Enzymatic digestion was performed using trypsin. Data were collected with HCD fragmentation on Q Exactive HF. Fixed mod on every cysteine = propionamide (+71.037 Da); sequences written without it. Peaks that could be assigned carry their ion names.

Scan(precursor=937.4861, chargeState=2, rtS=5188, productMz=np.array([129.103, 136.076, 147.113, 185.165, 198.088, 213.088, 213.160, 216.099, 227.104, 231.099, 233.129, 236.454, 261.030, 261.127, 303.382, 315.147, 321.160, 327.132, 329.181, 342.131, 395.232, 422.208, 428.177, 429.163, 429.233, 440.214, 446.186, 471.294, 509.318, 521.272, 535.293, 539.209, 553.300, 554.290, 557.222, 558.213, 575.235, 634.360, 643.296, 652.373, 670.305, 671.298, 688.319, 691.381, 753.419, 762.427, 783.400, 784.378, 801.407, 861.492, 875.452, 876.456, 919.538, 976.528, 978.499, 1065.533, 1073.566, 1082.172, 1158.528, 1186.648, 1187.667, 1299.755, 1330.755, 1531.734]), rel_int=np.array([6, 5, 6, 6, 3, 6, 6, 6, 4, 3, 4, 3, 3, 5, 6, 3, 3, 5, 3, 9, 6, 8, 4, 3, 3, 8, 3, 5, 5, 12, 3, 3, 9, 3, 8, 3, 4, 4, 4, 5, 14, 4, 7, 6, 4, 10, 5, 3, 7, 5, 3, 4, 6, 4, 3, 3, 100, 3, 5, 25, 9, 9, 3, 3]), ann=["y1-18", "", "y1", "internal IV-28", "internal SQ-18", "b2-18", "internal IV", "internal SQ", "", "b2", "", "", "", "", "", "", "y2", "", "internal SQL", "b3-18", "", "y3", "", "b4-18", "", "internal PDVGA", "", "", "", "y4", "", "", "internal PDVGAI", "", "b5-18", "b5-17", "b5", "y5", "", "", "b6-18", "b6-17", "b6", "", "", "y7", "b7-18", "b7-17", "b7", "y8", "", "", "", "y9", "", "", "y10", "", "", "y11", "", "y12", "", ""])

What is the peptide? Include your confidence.
ETESQLLPDVGAIVTCK
ID confidence: 0.99